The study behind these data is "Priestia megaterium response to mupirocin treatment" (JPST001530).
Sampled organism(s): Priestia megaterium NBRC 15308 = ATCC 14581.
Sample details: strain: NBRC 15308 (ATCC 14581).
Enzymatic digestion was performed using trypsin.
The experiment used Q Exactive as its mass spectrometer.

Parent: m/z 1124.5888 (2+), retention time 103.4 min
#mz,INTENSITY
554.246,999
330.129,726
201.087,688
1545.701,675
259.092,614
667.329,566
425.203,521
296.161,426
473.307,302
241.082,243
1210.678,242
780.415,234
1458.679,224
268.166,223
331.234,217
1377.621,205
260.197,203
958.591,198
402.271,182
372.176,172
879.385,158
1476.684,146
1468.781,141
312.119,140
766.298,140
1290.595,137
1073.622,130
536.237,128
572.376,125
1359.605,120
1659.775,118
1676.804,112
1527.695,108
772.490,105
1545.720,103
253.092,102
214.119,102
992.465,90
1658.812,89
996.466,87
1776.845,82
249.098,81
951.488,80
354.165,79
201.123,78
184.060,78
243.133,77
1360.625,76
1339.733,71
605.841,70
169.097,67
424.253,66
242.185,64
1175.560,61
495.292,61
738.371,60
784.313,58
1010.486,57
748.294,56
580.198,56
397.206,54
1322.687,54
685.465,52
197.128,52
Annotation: 260.197 = y2, 331.234 = y3, 402.271 = y4, 473.307 = y5, 572.376 = y6, 685.465 = y7, 772.490 = y8, 958.591 = y10, 1073.622 = y11, 1210.678 = y12, 605.841 = y12^2, 1339.733 = y13, 1468.781 = y14, 296.161 = b3, 425.203 = b4, 554.246 = b5, 667.329 = b6, 780.415 = b7, 1175.560 = b10, 1290.595 = b11, 1377.621 = b12, 1476.684 = b13, 1676.804 = b15, 242.185 = y2-18, 1322.687 = y13-17, 536.237 = b5-18, 1359.605 = b12-18, 1458.679 = b13-18, 1545.701 = b14-18, 1659.775 = b15-17, 197.128 = a2, 268.166 = a3, 397.206 = a4, 201.087 = int. AE, 201.123 = int. SL, 214.119 = int. AAA, 241.082 = int. EE-18, 243.133 = int. EL, 253.092 = int. HD, 259.092 = int. EE, 312.119 = int. AEE-18, 330.129 = int. AEE, 354.165 = int. EEL-18, 372.176 = int. EEL
Ranking:
  (pyro)-QLAEELLEEHDSVSLVAAAIK | 99%
Molecular formula: C99H162N24O35; Theoretical neutral mass: 2247.1634 Da; Mass error: -0.2 ppm; Cleavages seen: 17 of 20; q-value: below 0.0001; Organism: Priestia megaterium; Measured neutral mass: 2247.163 Da